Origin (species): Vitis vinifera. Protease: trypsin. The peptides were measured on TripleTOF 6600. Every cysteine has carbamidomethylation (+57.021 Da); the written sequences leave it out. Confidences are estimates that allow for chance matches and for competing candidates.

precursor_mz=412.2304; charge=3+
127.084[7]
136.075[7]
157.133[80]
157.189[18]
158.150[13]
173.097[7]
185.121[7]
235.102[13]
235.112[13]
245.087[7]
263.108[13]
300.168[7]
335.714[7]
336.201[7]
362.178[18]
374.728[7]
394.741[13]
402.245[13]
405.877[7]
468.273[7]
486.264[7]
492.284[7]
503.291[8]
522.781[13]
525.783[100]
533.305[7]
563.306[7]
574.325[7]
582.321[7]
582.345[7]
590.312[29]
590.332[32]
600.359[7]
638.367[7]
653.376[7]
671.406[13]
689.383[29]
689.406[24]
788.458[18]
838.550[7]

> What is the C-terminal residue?
Residue: lysine (K).

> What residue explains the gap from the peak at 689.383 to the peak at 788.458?
They sit 99.075 apart, and that matches valine (V) (residue mass 99.068).

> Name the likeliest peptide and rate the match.
  ALDFVVSEARK (high)

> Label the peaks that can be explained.
y9^2	525.783
a2	157.133
y5	590.332
y6	689.383
y7	788.458
y7^2	394.741
y6-H2O	671.406
y4	503.291
y6-H2O^2	336.201
y8^2	468.273
y4-NH3	486.264
y10^2	582.321

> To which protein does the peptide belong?
mannan endo-1,4-beta-mannosidase (MAN6_2, A0A438E0I2), residues 205 to 215 (shared; other genes: 5).